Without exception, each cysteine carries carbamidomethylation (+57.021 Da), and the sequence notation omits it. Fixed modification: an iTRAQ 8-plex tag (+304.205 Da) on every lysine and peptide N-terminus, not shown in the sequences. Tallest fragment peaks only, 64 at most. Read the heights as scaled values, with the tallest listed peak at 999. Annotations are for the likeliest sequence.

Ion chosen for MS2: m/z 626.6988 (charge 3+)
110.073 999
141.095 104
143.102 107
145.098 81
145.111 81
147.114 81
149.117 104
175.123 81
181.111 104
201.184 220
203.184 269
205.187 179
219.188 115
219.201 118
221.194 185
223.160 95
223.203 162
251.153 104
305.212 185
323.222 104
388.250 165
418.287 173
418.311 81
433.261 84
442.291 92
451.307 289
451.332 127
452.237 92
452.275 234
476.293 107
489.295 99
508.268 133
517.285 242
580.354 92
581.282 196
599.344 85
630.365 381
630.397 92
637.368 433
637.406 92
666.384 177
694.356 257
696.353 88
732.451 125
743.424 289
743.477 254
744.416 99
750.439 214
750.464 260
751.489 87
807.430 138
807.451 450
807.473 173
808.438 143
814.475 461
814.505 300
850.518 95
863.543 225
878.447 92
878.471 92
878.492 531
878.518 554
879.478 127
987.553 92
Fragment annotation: 110.073 imm H; 305.212 whole tag; 451.307 y1; 452.237 b1; 508.268 b6^2; 517.285 b2-64; 580.354 y2; 581.282 b2; 637.368 y3; 666.384 a3; 694.356 b3; 732.451 y4-18; 750.464 y4; 807.451 b4; 863.543 y5; 878.492 b5
Match: M(ox)ELLAHLLGEK
Reliability: 99%
Modifications: oxidation on M1
Elemental formula: C70[13C]14H144N20[15N]2O23S
Explained intensity: 39%
Cleavages seen: 10 of 10
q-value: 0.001
Protein match: Glutathione S-transferase kappa (GSTK1, A0ABI7Y9Q5)
Taxon: Felis catus
Order not fixed by the main ion series: none

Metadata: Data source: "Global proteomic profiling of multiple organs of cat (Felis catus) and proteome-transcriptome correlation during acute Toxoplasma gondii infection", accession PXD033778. The biological material was derived from Felis catus. Conditions of this sample: time: 7 days post-infection. Protease used: trypsin. Instrument: TripleTOF 5600.